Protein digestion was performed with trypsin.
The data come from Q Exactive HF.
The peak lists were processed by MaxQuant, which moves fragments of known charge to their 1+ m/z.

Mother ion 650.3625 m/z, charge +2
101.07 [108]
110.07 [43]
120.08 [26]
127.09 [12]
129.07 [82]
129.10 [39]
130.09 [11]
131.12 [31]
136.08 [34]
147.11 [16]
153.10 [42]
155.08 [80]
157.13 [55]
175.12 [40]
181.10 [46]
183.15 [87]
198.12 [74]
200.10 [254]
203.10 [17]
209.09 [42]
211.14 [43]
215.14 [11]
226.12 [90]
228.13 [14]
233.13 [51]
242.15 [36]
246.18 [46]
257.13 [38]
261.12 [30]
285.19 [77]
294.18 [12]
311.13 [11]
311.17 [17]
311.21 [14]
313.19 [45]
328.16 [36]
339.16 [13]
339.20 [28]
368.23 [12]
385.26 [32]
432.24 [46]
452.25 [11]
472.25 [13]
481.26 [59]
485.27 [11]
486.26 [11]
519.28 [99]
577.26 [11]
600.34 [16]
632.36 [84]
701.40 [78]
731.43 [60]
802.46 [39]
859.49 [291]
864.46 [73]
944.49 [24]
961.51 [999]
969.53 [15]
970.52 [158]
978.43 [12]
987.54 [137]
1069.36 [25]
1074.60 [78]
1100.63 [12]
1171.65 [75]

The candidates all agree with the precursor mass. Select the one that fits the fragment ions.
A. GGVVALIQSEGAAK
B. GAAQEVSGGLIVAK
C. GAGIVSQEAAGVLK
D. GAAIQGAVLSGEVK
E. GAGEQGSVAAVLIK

(D)
The counts of b and y ions that match are 3 for A, 6 for B, 4 for C, 13 for D and 3 for E.

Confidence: 90%
Annotation: y1 at 147.11, y2 at 246.18, y4 at 432.24, y5 at 519.28, y6 at 632.36, y7 at 731.43, y8 at 802.46, y9 at 859.49, y10 at 987.54, y11 at 1100.63, b2 at 129.07, b3 at 200.10, b4 at 313.19, y1-H2O at 129.10, y1-NH3 at 130.09, y10-H2O at 969.53, y10-NH3 at 970.52, y10-H2O++ at 485.27, a2 at 101.07, a4 at 285.19, internal GAV at 228.13, internal QGA at 257.13